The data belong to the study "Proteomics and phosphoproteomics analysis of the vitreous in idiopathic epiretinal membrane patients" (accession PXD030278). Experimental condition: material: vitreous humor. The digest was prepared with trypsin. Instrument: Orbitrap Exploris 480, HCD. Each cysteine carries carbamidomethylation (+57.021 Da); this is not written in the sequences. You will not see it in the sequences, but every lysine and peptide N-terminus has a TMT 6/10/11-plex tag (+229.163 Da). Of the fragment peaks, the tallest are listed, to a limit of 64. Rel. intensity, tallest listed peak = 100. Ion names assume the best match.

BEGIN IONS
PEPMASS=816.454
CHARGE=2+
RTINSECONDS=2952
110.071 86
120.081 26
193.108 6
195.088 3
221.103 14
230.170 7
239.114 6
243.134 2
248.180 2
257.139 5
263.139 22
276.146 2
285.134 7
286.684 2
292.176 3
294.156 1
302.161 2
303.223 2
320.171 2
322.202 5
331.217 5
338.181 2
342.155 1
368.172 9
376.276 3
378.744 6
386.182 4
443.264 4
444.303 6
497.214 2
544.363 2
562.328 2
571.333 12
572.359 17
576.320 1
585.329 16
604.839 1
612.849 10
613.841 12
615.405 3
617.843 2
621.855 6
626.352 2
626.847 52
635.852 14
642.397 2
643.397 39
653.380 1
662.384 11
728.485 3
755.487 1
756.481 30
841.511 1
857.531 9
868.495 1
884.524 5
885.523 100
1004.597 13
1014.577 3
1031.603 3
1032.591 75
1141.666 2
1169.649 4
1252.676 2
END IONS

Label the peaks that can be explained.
[(263.139, "y2 +PF"), (331.217, "b1 +T"), (444.303, "b2 +L"), (572.359, "b3 +Q"), (643.397, "b4 +A"), (756.481, "b5 +L"), (885.523, "b6 +E"), (1032.591, "b7 +F"), (1169.649, "b8 +H"), (585.329, "b8²⁺"), (635.852, "b9²⁺ +T"), (868.495, "b6-NH3"), (1014.577, "b7-H2O"), (576.320, "b8-H2O²⁺"), (1252.676, "b9-H2O"), (626.847, "b9-H2O²⁺"), (303.223, "a1"), (544.363, "a3"), (615.405, "a4"), (728.485, "a5"), (857.531, "a6"), (1004.597, "a7"), (221.103, "int(HT-H2O)"), (239.114, "int(HT)"), (243.134, "int(LE)"), (257.139, "int(FH-CO)"), (285.134, "int(FH)"), (320.171, "int(HTV-H2O)"), (338.181, "int(HTV)"), (368.172, "int(FHT-H2O)"), (386.182, "int(FHT)"), (110.071, "imm. H"), (120.081, "imm. F"), (230.170, "cleaved tag")]

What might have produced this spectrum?
TLQALEFHTVPF
Match probability: 99%

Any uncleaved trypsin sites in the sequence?
None present.

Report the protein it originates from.
Galectin-3-binding protein (LGALS3BP, Q08380), residues 377 to 388.

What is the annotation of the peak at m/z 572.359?
The annotation at m/z 572.359 is b3, which stands for the first 3 residues (TLQ), charge 1+.

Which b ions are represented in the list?
b1, b2, b3, b4, b5, b6, b7, b8 and b9.